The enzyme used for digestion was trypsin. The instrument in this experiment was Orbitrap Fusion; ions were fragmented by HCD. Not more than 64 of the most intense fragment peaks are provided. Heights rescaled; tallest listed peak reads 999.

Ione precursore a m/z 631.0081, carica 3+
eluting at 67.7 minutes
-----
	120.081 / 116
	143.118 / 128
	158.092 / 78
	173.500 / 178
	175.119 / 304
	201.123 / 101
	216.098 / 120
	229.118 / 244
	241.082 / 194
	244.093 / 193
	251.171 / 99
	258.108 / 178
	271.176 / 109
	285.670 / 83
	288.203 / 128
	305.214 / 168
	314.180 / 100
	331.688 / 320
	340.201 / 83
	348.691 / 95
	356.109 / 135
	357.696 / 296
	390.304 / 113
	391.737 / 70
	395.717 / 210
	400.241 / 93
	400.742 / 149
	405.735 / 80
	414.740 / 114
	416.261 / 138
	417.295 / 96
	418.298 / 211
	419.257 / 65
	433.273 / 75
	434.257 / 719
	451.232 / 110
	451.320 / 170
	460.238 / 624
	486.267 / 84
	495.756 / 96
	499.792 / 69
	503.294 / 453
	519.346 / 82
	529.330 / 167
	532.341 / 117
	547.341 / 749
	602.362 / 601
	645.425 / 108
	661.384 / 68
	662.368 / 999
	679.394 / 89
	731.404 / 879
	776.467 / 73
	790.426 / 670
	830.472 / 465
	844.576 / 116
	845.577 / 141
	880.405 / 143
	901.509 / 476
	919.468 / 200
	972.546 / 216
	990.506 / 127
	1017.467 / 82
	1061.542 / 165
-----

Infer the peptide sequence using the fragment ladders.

Neutral mass 1890.002 Da (precursor m/z 631.0081, 3+).

y series | from C-terminus | start H2O + H+ (19.018):
y1 175.119: +156.101 = R
y2 288.203: +113.084 = L/I
y3 416.261: +128.058 = Q
y4 503.294: +87.033 = S
y5 602.362: +99.068 = V
y6 731.404: +129.042 = E
y7 830.472: +99.068 = V
y8 901.509: +71.037 = A
y9 972.546: +71.037 = A
The gap from the last y ion to the whole peptide (MH+) is 918.46, which corresponds to an unread stretch

b ladder, starting at 1.007 for a proton, read from the N-terminus:
b1 434.257: +433.250 = E with the terminal +304.21
b2 547.341: +113.084 = L/I
b3 662.368: +115.027 = D
b4 790.426: +128.058 = Q
b5 919.468: +129.042 = E
b6 990.506: +71.038 = A
b7 1061.542: +71.036 = A

This spectrum was matched to [+304.2071]-EIDQEAAVEVSQLR, which has a computed mass of 1890.002 Da. Telling L from I takes more than these masses.

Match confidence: 0.99
Matched peaks: 158.092 = y1-NH3, 175.119 = y1, 201.123 = internal ID-CO, 216.098 = internal SQ, 229.118 = internal ID, 244.093 = internal DQ, 258.108 = internal QE, 271.176 = y2-NH3, 288.203 = y2, 305.214 = cleaved tag, 357.696 = y6-NH3 2+, 416.261 = y3, 434.257 = b1, 486.267 = y4-NH3, 503.294 = y4, 519.346 = a2, 529.330 = b2-H2O, 547.341 = b2, 602.362 = y5, 662.368 = b3, 731.404 = y6, 790.426 = b4, 830.472 = y7, 901.509 = y8, 919.468 = b5, 972.546 = y9, 990.506 = b6, 1061.542 = b7